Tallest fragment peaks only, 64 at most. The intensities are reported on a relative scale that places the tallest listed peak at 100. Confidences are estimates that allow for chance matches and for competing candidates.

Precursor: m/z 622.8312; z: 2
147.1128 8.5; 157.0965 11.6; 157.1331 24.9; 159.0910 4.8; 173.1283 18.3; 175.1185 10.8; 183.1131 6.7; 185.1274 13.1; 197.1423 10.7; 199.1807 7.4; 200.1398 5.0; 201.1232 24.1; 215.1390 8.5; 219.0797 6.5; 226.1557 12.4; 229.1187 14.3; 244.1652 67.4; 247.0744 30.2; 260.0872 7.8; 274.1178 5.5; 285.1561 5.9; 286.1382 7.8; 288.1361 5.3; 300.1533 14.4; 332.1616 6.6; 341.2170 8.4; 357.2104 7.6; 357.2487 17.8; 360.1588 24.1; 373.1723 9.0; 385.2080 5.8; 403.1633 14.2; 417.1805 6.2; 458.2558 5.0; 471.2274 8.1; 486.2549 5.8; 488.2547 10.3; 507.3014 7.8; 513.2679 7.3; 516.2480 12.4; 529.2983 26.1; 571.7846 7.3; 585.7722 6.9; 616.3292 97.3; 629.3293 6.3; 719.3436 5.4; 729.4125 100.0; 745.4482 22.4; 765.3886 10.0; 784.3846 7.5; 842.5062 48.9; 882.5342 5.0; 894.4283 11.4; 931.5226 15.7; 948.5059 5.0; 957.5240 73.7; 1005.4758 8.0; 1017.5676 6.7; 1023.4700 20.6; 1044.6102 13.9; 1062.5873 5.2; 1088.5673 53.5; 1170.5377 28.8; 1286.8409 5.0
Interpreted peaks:
  147.1128 y(1)
  157.0965 b(2)
  173.1283 internal-LS-28
  183.1131 internal-LS-18
  201.1232 internal-LS
  219.0797 internal-MD-28
  226.1557 y(2)-18
  229.1187 internal-DL
  244.1652 y(2)
  247.0744 internal-MD
  260.0872 internal-SGD
  286.1382 internal-GDL
  288.1361 b(3)
  300.1533 y(6)-17^2
  357.2487 y(3)
  360.1588 internal-MDL
  373.1723 internal-LSGD
  403.1633 b(4)
  488.2547 a(5)
  516.2480 b(5)
  529.2983 y(5)
  616.3292 y(6)
  629.3293 b(6)
  729.4125 y(7)
  842.5062 y(8)
  957.5240 y(9)
  1088.5673 y(10)
Interpretation: GVMDLLSGDLPK (99%)
Theoretical neutral mass: 1243.6482 Da
Mass error: -0.3 ppm
Intensity explained: 68%
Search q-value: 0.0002
Measured neutral mass: 1243.648 Da
Residues the ladder does not order: G1-V2, G8-D9

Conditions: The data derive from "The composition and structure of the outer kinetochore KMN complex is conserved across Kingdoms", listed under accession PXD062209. Derived from Arabidopsis thaliana. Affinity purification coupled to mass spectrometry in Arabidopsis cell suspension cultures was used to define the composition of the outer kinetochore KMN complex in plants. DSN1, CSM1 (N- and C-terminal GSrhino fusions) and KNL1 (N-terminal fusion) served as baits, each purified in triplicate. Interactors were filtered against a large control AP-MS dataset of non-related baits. Arabidopsis cell cultures expressing GSrhino-tagged baits; GSrhino affinity pull-down, on-bead tryptic digestion; LC-MS/MS on Q Exactive; NSAF-based filtering against a control AP-MS dataset. Sample details: material: cell suspension culture; extract: GSrhino affinity purification, on-bead digest. The proteins were cleaved with trypsin. Instrument used: Q Exactive.